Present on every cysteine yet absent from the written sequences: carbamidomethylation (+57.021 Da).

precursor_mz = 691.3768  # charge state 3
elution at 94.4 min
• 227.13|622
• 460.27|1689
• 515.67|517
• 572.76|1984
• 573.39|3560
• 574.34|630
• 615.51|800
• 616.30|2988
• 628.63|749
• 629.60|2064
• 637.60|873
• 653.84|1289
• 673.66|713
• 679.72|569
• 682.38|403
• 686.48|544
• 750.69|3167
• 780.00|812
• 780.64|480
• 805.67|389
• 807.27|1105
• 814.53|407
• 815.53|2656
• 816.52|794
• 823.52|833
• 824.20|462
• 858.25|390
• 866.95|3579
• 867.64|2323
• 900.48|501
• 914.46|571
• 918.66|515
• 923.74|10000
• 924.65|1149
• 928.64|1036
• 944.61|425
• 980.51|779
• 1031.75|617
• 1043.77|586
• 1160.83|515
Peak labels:
460.27	y3
573.39	y4
686.48	y5
815.53	y6
928.64	y7
780.00	y12^2
823.52	y13^2
866.95	y14^2
923.74	y15^2
616.30	y15^3
653.84	y16^3
227.13	b2
515.67	b9^2
629.60	b11^2
750.69	b13^2
807.27	b14^2
944.61	b16^2
814.53	y13-18^2
574.34	y4 isotope
816.52	y6 isotope
Interpretation: ILISSHK(+8)LEDIELICDR(+10)
Probability: 0.99
Modified residues: a heavy SILAC label on K7 and a heavy SILAC label on R17 | Formula: C77[13C]12H152N18[15N]6O29S | Error: -0.8 ppm | Share of listed intensity explained: 72% | Cleavages seen: 12 of 16 | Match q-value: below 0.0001 | Protein match: ABC transporter ATP-binding protein (NWMN_1867, A0A0H3K9G3) | Position in protein: 173-189 | Protein's organism: Staphylococcus aureus | Neutral mass: 2071.109 Da | Residues whose order the peaks leave open: H6-E9, C15-D16

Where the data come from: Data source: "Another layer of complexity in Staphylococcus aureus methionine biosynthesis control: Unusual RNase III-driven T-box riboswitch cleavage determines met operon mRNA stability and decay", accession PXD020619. The specimen is from Staphylococcus aureus subsp. aureus str. Newman. The digestion used trypsin. Fragmentation mode: CID. Fragment masses are of low resolution, good to about 0.5 m/z.